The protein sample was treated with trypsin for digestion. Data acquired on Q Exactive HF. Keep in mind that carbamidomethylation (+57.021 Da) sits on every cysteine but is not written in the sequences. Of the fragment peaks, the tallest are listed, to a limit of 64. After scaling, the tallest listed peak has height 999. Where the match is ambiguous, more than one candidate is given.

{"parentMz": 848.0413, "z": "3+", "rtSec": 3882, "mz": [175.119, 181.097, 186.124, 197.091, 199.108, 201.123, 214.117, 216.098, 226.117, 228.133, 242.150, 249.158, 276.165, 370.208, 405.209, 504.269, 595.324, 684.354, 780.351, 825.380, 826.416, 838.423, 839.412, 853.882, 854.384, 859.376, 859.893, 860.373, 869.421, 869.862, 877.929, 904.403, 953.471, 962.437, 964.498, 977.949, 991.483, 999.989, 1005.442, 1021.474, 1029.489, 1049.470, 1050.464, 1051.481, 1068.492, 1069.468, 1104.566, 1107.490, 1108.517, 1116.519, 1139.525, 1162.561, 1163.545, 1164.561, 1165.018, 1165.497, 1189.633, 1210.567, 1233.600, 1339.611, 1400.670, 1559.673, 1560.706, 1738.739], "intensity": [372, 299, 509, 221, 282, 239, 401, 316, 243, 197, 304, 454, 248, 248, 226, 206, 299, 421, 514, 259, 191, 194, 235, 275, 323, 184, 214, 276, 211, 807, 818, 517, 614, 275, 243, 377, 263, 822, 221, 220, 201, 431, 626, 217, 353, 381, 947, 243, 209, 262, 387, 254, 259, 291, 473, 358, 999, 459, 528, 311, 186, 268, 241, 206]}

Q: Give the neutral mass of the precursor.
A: Neutral mass = 3 × (m/z − 1.00728) = 2541.102 Da.

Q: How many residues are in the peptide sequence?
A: It has 23 residues.

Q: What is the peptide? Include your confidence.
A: {"VNDDGSFTFGYEAADGSFKEETR": "99%"}

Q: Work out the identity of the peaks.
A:
175.119 y1
186.124 a2
197.091 b2-NH3
214.117 b2
276.165 y2
405.209 y3
780.351 y14++
853.882 y15++
854.384 y15++ M+1
904.403 y16++
953.471 y8
977.949 y17++
1021.474 y18++
1050.464 y9-H2O
1051.481 y9-NH3
1068.492 y9
1069.468 b20++
1107.490 y20++
1139.525 y10
1165.018 y21++
1210.567 y11
1339.611 y12
1559.673 y14